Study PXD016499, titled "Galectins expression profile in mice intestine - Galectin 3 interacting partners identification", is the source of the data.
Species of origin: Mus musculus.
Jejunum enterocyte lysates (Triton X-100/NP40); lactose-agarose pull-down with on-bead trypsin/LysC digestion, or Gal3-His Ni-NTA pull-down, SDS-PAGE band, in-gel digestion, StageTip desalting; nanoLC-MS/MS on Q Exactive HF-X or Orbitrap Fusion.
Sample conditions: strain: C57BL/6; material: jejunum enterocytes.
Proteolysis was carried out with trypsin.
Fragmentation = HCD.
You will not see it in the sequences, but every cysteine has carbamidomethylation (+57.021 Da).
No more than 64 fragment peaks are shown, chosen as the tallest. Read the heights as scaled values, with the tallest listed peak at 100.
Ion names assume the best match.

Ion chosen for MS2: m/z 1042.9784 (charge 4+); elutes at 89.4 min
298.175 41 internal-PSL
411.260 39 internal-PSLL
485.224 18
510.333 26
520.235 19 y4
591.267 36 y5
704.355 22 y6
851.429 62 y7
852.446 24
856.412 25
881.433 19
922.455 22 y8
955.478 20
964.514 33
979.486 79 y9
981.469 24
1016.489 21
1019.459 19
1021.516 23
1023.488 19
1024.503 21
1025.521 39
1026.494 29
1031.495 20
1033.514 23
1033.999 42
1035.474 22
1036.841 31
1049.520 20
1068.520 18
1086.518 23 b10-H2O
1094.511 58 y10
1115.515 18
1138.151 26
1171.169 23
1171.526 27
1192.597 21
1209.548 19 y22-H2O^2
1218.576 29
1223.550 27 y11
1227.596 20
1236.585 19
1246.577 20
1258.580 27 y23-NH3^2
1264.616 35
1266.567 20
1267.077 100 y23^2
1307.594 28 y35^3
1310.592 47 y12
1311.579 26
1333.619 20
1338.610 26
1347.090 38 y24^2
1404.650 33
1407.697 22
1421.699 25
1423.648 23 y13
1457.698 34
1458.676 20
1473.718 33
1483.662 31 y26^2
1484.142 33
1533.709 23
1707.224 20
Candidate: TFPSLLVACDVCLCPYTSHGHCGLLSEN(deam)GAFLAEESR
Estimated probability: 90%
Other contenders: n/a
PTMs: deamidation on N28
Elemental formula: C179H274N48O59S4
Monoisotopic mass: 4167.8799 Da
Mass error: +1.1 ppm
Species: Mus musculus
Precursor neutral mass: 4167.884 Da